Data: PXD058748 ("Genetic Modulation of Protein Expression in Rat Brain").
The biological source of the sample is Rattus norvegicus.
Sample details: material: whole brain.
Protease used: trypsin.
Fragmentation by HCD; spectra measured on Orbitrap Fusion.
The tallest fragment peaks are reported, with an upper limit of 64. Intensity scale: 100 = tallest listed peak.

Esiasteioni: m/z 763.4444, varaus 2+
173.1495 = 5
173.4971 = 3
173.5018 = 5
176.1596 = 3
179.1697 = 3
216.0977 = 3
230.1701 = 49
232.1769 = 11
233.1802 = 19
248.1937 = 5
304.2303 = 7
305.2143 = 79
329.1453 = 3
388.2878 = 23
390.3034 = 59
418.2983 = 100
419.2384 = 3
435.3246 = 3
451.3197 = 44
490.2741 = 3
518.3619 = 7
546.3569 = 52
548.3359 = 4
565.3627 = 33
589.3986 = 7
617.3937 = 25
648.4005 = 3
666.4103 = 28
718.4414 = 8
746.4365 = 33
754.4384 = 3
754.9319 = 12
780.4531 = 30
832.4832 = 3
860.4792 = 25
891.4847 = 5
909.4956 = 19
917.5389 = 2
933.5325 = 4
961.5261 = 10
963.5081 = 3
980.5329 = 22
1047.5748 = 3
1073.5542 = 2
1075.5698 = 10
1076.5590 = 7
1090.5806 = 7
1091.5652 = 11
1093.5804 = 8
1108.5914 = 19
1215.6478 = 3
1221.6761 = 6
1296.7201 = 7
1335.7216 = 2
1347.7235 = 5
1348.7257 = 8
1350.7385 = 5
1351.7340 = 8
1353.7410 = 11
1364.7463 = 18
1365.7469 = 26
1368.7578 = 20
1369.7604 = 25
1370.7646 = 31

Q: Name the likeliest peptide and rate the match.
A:
- (tmtpro)-IQAENTNK(tmtpro) (prob. 99%)

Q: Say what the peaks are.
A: b1 (418.2983), tag ion (305.2143), a1 (390.3034), b2 (546.3569), y1 (451.3197), b4 (746.4365), y2 (565.3627), y4 (780.4531), y3 (666.4103), b5 (860.4792), b3 (617.3937), y6 (980.5329), y7 (1108.5914), y5 (909.4956), precursor-NH3²⁺ (754.9319), y7-NH3 (1091.5652), b6 (961.5261), b7 (1075.5698), a4 (718.4414), a3 (589.3986), a2 (518.3619), y7-H2O (1090.5806), y5-H2O (891.4847), y2-NH3 (548.3359), a6 (933.5325), int QAE (329.1453), a5 (832.4832), y6-NH3 (963.5081), precursor-H2O²⁺ (754.4384), a7 (1047.5748), int NT (216.0977), y3-H2O (648.4005)